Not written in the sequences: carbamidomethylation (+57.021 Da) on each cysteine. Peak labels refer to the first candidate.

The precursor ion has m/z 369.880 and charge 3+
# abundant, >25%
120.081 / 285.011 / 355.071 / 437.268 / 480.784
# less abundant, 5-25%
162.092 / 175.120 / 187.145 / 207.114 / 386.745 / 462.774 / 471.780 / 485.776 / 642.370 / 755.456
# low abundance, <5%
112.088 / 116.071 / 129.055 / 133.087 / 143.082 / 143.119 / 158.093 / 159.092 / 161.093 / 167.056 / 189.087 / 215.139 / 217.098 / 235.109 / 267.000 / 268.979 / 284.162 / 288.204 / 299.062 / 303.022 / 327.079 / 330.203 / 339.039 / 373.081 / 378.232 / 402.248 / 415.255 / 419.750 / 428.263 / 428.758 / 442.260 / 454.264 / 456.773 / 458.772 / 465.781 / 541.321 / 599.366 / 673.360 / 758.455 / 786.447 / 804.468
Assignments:
y(1) 175.120
y(2) 288.204
y(3) 402.248
y(5)^2+ 330.203
y(6)^2+ 386.745
y(7)^2+ 437.268
y(8)^2+ 480.784
b(2) 235.109
y(1)-17 158.093
y(4)-17 541.321
y(5)-17 642.370
y(6)-17 755.456
y(6)-17^2+ 378.232
y(7)-18^2+ 428.263
y(7)-17^2+ 428.758
y(8)-18^2+ 471.780
b(2)-18 217.098
a(2) 207.114
int ST-28 161.093
int TL-28 187.145
int ST 189.087
int TL 215.139
imm R-17 112.088
imm F 120.081
Best candidate: FSTLTRNIR, 0.90
Mods: none | Calculated mass: 1106.6196 Da | Matched intensity: 61% | Bond coverage: 7 of 8 | Source protein: Glutamate--cysteine ligase catalytic subunit (GCLC, P48506) | Position in protein: 186-194 | Precursor neutral mass: 1106.618 Da | Order not shown by the fragments: T5-R6

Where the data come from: Sample source (organism): Homo sapiens. Digestion enzyme: trypsin. Dissociation method: HCD.